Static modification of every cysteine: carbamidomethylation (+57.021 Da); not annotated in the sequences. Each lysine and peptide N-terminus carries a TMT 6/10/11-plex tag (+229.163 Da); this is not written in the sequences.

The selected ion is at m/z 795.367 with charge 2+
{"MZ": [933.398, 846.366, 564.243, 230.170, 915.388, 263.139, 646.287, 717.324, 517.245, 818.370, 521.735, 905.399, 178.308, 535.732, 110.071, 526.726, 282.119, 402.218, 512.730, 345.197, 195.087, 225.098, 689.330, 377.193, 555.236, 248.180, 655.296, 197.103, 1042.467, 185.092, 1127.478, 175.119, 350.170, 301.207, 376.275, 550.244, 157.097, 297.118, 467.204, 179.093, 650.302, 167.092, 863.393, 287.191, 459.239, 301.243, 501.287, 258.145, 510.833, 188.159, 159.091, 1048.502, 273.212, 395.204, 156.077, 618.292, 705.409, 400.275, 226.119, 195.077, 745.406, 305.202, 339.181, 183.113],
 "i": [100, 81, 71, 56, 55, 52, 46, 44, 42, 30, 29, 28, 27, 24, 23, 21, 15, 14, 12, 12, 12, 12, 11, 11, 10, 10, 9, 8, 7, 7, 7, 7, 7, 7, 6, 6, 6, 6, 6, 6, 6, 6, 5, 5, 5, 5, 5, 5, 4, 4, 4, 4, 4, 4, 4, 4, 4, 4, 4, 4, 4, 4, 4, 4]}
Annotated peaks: 933.398 [b7]; 846.366 [b6]; 564.243 [b9²⁺]; 230.170 [cleaved tag]; 915.388 [b7-H2O]; 263.139 [y2]; 646.287 [b4]; 717.324 [b5]; 517.245 [b3]; 818.370 [a6]; 905.399 [a7]; 535.732 [b8²⁺]; 110.071 [imm H]; 526.726 [b8-H2O²⁺]; 282.119 [internal SHG]; 402.218 [b2]; 195.087 [internal HG]; 225.098 [internal SH]; 689.330 [a5]; 555.236 [b9-H2O²⁺]; 655.296 [b11-H2O²⁺]; 197.103 [internal SH-CO]; 185.092 [internal SP]; 1127.478 [b9]; 350.170 [y3]; 157.097 [internal SP-CO]; 167.092 [internal HG-CO]; 287.191 [b1]; 258.145 [internal GLS]; 395.204 [internal SHGL]; 618.292 [a4]
Leading candidate: GDDEAESHGLSPF (0.99)
Modifications: only the fixed ones
Chemical formula: C65[13C]4H101N16[15N]O26
Matched intensity: 78%
Bonds covered: 11 of 12
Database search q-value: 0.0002
Taxon: Mus musculus
Termini: one end was not made by the enzyme
Stretches of unproven order: P12-F13

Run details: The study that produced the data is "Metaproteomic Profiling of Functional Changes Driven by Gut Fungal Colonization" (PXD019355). Species sampled: Mus musculus. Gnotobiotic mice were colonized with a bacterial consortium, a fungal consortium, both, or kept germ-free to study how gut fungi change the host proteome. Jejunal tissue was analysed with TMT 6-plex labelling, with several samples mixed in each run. Sample conditions: material: jejunal tissue. The proteins were cleaved with trypsin. Instrument: Orbitrap Fusion Lumos; fragmentation: HCD.